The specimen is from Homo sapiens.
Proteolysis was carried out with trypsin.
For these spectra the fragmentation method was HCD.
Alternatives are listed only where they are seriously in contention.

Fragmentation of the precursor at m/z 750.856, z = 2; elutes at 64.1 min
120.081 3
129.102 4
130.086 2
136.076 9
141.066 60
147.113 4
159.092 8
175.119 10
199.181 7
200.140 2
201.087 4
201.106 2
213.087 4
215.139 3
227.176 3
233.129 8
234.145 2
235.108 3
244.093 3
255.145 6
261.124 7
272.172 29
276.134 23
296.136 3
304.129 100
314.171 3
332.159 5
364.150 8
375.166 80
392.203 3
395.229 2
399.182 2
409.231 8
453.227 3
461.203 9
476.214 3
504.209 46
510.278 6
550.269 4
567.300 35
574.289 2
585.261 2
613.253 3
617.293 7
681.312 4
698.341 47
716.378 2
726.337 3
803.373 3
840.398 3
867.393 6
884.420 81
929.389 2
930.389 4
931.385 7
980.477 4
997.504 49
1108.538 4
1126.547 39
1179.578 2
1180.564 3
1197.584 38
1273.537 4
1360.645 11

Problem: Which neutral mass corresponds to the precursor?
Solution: The calculation (m/z − 1.00728) × 2 returns 1499.697 Da.

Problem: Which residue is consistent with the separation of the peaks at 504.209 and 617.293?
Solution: Measured gap 113.084 versus residue mass 113.084: a match to leucine or isoleucine (L/I).

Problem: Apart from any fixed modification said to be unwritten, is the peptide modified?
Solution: Yes: carbamylation on the N-terminus.

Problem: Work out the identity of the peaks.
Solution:
- 175.119: y_1
- 272.172: y_2
- 409.231: y_3
- 510.278: y_4
- 567.300: y_5
- 698.341: y_6
- 884.420: y_7
- 997.504: y_8
- 1126.547: y_9
- 1197.584: y_10
- 1360.645: y_11
- 141.066: b_1
- 304.129: b_2
- 375.166: b_3
- 504.209: b_4
- 617.293: b_5
- 803.373: b_6
- 255.145: y_2-NH3
- 392.203: y_3-NH3
- 550.269: y_5-NH3
- 681.312: y_6-NH3
- 867.393: y_7-NH3
- 980.477: y_8-NH3
- 1108.538: y_9-H2O
- 1179.578: y_10-H2O
- 1180.564: y_10-NH3
- 276.134: a_2
- 476.214: a_4
- 201.087: internal AE
- 235.108: internal YA
- 296.136: internal GTH
- 314.171: internal AEL
- 364.150: internal YAE
- 136.076: imm Y
- 159.092: imm W

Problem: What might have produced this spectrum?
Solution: (carb)-PYAELWMGTHPR, 0.99

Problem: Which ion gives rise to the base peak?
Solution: m/z 304.129 is identified as b_2, representing the first 2 residues (PY), charge 1+.

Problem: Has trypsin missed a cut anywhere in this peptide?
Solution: No, none.

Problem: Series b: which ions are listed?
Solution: b1, b2, b3, b4, b5 and b6.

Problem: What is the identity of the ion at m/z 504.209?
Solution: The annotation at m/z 504.209 is b_4, which stands for the first 4 residues (PYAE), charge 1+.